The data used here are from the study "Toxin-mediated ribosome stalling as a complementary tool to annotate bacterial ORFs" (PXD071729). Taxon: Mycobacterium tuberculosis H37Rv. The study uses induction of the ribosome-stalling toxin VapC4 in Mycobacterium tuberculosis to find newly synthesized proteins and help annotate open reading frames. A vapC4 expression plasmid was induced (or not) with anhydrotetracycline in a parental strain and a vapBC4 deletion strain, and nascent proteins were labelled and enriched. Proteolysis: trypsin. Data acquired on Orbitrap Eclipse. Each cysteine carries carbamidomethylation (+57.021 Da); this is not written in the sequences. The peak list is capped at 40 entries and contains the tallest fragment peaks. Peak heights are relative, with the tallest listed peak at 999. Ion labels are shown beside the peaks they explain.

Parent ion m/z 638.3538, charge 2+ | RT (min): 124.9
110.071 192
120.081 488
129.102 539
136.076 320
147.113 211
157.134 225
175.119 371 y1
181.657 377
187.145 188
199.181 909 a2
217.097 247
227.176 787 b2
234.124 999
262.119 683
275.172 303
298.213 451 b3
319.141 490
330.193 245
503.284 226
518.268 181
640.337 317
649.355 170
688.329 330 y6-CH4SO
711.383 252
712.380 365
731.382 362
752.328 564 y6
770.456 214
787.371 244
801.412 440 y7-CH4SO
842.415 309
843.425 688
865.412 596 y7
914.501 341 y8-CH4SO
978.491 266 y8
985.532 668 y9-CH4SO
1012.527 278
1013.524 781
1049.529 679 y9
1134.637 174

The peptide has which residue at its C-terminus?
Arginine, symbol R.

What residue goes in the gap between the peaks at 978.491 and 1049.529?
A residue mass of 71.037, that of alanine (A), matches the observed gap of 71.038.

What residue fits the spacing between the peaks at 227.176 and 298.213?
The difference is 71.037, which corresponds to alanine (A), residue mass 71.037.

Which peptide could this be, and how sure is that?
LLALIDM[+15.9949]LSDR, probability 99%
Apparently also in the isolation window: NFGIMAHIDAGK, charge 2, m/z 637.32; its peaks: y1 147.11, b2 262.12, y3 275.17, b3 319.14, y5 503.28, y7 711.38, y8 842.42, y10 1012.53